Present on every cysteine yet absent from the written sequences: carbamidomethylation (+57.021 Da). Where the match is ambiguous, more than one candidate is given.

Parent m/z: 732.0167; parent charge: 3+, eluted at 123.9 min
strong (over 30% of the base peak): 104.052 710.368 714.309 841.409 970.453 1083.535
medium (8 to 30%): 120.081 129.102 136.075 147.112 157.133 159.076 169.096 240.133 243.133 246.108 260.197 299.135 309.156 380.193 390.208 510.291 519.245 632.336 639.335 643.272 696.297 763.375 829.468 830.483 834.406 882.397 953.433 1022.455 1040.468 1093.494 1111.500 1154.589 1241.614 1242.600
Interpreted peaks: 147.112 y1 | 260.197 y2 | 510.291 y4 | 639.335 y5 | 710.368 y6 | 841.409 y7 | 970.453 y8 | 1083.535 y9 | 1241.614 y11 | 159.076 b2 | 246.108 b3 | 643.272 b6 | 714.309 b7 | 882.397 b9 | 953.433 b10 | 1040.468 b11 | 1111.500 b12 | 129.102 y1-H2O | 299.135 b4-H2O | 696.297 b7-H2O | 1022.455 b11-H2O | 1093.494 b12-H2O | 169.096 int. AP | 240.133 int. APA | 243.133 int. IE | 104.052 imm M | 136.075 imm Y
Proposed sequence: TGSAYYAPAASAIEMAESYLK
Estimated confidence: 99%
PTMs: none
Calculated mass: 2193.0300 Da
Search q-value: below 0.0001
Residues the ladder does not order: T1-G2, A4-Y6, P8-A9, S18-Y19

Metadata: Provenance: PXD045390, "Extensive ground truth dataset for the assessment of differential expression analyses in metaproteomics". Cleaved with trypsin. The instrument was Orbitrap Exploris 480, and the fragmentation method was HCD.